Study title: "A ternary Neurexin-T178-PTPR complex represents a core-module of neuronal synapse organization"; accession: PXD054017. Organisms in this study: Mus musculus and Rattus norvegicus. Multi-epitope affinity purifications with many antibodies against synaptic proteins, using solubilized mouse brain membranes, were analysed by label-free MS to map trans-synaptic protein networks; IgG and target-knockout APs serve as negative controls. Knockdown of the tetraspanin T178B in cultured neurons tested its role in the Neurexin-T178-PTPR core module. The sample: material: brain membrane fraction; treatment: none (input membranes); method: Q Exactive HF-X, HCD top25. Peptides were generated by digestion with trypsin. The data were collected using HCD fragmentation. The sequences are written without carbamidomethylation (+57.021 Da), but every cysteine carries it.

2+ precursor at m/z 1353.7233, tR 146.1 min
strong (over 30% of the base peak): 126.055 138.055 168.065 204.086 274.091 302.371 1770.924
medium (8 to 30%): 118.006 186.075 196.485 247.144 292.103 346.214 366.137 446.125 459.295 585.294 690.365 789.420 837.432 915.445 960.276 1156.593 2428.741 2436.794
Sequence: VFVLVCAFPSVFAIGALTTQPESPR
How sure: 90%
Formula: C126H196N30O34S
Calculated mass: 2705.4251 Da
Precursor error: +2.6 ppm
Matched intensity: 27%
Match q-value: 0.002
Precursor neutral mass: 2705.432 Da
Matched peaks: 247.144 -> b2+, 346.214 -> b3+, 459.295 -> b4+, 585.294 -> y5+, 789.420 -> b7+, 837.432 -> y16++, 915.445 -> y8+, 1156.593 -> y11+, 1770.924 -> y17+